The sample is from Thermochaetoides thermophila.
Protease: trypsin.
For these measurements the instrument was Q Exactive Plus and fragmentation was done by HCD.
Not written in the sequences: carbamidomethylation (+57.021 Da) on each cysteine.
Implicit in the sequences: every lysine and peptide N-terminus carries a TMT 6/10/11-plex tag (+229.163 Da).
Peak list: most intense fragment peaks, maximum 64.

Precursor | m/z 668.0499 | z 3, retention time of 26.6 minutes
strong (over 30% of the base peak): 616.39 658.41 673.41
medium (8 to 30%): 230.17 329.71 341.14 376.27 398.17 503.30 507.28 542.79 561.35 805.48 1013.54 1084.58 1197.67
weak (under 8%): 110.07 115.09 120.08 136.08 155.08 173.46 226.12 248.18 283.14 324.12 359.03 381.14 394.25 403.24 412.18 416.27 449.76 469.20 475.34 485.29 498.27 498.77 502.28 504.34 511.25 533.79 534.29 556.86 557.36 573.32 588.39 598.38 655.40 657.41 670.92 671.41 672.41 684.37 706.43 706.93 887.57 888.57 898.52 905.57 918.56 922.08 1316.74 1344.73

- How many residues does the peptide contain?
  Number of residues: 15.

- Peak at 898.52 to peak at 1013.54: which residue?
  The separation is 115.02, consistent with aspartate (D) at residue mass 115.03.

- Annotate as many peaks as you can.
  y1 +K at 376.27, y2 +Q at 504.34, y3 +G at 561.35, y4 +P at 658.41, y4++ at 329.71, y5 +F at 805.48, y5++ at 403.24, y6 +L at 918.56, b2 +SV at 416.27, b3 +S at 503.30, b4 +L at 616.39, b5 +G at 673.41, b7 +PQ at 898.52, b8 +D at 1013.54, b9 +A at 1084.58, b10 +L at 1197.67, b11 +F at 1344.73, b3-H2O at 485.29, b4-H2O at 598.38, b5-H2O at 655.40, a4 at 588.39, a11 at 1316.74, GP internal at 155.08, PQ internal at 226.12, GPQ internal at 283.14, PQD internal at 341.14, GPQD internal at 398.17, PQDA internal at 412.18, F immonium at 120.08, intact tag at 230.17

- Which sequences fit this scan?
  SVSLGPQDALFPGQK
Match confidence: almost certain

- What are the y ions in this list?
  y1, y2, y3, y4, y5 and y6.

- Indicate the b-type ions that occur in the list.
  b2, b3, b4, b5, b7, b8, b9, b10 and b11.

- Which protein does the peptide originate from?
  C2H2-type domain-containing protein (CTHT_0031440, G0S4L6, Chaetomium thermophilum), residues 408 to 422.

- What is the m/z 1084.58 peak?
  The ion at m/z 1084.58 is b9, corresponding to the first 9 residues (SVSLGPQDA), charge 1+.